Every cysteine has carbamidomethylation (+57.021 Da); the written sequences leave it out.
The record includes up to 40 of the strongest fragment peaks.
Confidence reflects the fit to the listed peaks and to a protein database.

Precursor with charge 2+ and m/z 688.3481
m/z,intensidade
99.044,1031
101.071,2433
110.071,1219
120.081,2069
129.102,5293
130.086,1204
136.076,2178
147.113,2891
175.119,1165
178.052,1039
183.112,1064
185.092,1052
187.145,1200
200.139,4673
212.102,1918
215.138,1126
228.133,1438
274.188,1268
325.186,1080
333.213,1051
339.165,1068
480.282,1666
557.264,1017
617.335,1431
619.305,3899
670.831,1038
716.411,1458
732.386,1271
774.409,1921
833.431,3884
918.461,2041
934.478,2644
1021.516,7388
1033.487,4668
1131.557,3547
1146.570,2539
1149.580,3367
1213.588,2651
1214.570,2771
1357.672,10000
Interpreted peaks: 129.102 is y1-H2O, 1033.487 is y9, 147.113 is y1, 1146.570 is y10, 101.071 is a1, 120.081 is imm(F), 918.461 is y8, 212.102 is b2-H2O, 480.282 is y4, 716.411 is y6, 617.335 is y5, 110.071 is imm(H), 130.086 is y1-NH3, 325.186 is b3-H2O, 333.213 is y3
Potential peptides: {"QTLDSDVHFSVK": "99%"}
Modifications: none
Elemental formula: C60H94N16O21
Calculated monoisotopic mass: 1374.6779 Da
Intensity explained: 34%
Bond coverage: 8 of 11
Taxon: Flavobacterium johnsoniae
Neutral mass: 1374.682 Da
Residues the ladder does not order: Q1-T2, S5-D6, S10-V11

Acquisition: Sample species: Flavobacterium johnsoniae. The digesting enzyme was trypsin. For these measurements the instrument was Q Exactive Plus. The peak lists were processed by MaxQuant, which moves fragments of known charge to their 1+ m/z.